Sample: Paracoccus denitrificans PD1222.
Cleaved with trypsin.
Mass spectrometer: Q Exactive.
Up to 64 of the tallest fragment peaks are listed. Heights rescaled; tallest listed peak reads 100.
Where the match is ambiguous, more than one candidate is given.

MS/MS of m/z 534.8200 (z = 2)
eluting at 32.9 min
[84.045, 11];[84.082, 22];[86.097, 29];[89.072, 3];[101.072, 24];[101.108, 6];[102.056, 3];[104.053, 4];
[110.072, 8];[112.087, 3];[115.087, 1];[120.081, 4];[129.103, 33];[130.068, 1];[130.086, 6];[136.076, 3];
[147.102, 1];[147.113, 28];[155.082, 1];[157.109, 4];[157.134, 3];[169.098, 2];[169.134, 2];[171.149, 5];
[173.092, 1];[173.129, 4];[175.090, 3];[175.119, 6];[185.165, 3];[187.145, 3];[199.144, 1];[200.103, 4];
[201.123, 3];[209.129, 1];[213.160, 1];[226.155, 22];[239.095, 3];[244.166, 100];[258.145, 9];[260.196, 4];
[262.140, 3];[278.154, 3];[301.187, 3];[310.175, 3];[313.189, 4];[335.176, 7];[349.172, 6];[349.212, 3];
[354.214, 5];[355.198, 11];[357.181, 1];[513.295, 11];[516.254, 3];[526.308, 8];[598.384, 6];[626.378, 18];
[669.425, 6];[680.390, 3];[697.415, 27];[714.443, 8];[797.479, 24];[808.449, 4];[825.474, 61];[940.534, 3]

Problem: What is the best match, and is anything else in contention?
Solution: RVWAIAQPK
Confidence: high

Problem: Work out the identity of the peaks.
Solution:
147.113 → y1
244.166 → y2
513.295 → b4
626.378 → b5
697.415 → b6
349.212 → b6^2
825.474 → b7
129.103 → y1-H2O
130.086 → y1-NH3
226.155 → y2-H2O
354.214 → y3-H2O
355.198 → y3-NH3
680.390 → b6-NH3
808.449 → b7-NH3
598.384 → a5
669.425 → a6
797.479 → a7
526.308 → prec-NH3^2
200.103 → internal-AQ
313.189 → internal-IAQ
84.045 → imm Q-NH3
84.082 → imm K-NH3
86.097 → imm L/I
101.072 → imm Q
101.108 → imm K
112.087 → imm R-NH3

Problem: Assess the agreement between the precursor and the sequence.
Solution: The calculated value is m/z 534.8193, and the resulting error is +1.4 ppm.

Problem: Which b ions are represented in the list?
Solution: b4, b5, b6 and b7.

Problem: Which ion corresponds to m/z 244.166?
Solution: Identity of m/z 244.166: y2 - the last 2 residues (PK), charge 1+.

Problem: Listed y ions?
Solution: y1 and y2.